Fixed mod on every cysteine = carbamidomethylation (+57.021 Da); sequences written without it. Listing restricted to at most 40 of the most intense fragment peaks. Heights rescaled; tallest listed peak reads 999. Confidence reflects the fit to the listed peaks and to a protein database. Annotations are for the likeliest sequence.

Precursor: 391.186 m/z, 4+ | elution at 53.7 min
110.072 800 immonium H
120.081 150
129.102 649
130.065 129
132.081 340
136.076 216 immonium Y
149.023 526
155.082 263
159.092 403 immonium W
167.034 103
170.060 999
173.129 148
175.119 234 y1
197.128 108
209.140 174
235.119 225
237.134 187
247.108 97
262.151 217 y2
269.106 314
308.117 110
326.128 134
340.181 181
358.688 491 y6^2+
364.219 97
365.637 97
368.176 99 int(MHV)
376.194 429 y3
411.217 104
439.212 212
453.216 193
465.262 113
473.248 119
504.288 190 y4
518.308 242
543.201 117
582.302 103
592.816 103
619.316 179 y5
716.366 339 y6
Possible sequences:
  WEYMHVPDKNSR	99%
Calculated monoisotopic mass: 1560.7143 Da; Intensity explained: 36%; Backbone bonds with an ion: 6 of 11; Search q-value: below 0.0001; From protein: coproporphyrinogen oxidase (NEMVEDRAFT_v1g229388, A7S4S5); Protein's organism: Nematostella vectensis; Residues whose order the peaks leave open: W1-V6

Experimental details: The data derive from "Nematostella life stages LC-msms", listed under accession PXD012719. Biological source: Nematostella vectensis. Digestion protease: trypsin. Fragmentation was carried out by HCD, with Q Exactive as the instrument.